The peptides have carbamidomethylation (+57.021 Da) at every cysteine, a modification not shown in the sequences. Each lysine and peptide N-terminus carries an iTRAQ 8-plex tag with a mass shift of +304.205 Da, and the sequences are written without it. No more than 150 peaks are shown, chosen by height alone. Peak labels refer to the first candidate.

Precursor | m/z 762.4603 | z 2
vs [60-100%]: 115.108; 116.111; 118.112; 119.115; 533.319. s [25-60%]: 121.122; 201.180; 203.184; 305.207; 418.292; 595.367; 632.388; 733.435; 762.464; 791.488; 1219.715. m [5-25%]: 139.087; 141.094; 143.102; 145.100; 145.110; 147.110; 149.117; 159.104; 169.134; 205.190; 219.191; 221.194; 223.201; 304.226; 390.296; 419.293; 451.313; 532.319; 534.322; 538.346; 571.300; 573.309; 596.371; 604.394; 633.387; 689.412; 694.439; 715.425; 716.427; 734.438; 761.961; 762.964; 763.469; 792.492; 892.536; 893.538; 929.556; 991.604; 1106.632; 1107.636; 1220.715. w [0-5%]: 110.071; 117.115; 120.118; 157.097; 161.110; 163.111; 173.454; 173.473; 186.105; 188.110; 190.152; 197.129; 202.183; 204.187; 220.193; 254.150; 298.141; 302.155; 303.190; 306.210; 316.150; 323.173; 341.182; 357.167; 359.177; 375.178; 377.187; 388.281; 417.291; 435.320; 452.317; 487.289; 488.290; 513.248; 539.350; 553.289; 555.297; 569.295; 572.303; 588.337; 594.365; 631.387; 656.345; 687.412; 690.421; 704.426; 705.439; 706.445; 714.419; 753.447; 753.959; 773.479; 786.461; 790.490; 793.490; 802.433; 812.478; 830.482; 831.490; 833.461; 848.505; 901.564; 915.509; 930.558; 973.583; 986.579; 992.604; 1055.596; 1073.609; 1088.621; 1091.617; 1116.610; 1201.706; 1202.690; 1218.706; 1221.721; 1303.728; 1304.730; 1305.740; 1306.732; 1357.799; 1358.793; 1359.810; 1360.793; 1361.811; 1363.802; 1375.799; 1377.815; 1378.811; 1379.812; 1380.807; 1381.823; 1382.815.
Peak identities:
mz,ion
451.31,y1
538.35,y2
595.37,y3
694.44,y4
791.49,y5
892.54,y6
991.60,y7
1106.63,y8
418.29,b1
533.32,b2
632.39,b3
733.44,b4
830.48,b5
929.56,b6
986.58,b7
1073.61,b8
773.48,y5-H2O
1088.62,y8-H2O
715.43,b4-H2O
812.48,b5-H2O
1055.60,b8-H2O
390.30,a1
604.39,a3
705.44,a4
901.56,a6
762.46,precursor^2
157.10,internal VG
169.13,internal PV-CO
197.13,internal PV
254.15,internal PVG
298.14,internal DVT-H2O
316.15,internal DVT
341.18,internal PVGS
115.11,reporter
116.11,reporter
117.12,reporter
118.11,reporter
119.12,reporter
120.12,reporter
121.12,reporter
419.29,b1 M+1
452.32,y1 M+1
534.32,b2 M+1
539.35,y2 M+1
596.37,y3 M+1
633.39,b3 M+1
706.45,a4 M+1
716.43,b4-H2O M+1
734.44,b4 M+1
762.96,precursor^2 M+1
763.47,precursor^2 M+2
792.49,y5 M+1
793.49,y5 M+2
831.49,b5 M+1
893.54,y6 M+1
930.56,b6 M+1
992.60,y7 M+1
1107.64,y8 M+1
Matches:
1. IDVTPVGSK - very high
Modifications: only the fixed ones; Chemical formula: C54[13C]14H118N16[15N]2O20; Monoisotopic mass: 1522.9180 Da; Precursor error: -7.8 ppm; Precursor neutral mass: 1522.906 Da; Order not fixed by the main ion series: none

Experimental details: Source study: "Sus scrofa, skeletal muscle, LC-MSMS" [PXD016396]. Sample species: Sus scrofa domesticus. Cleavage enzyme: trypsin. Setup: Orbitrap Fusion, HCD.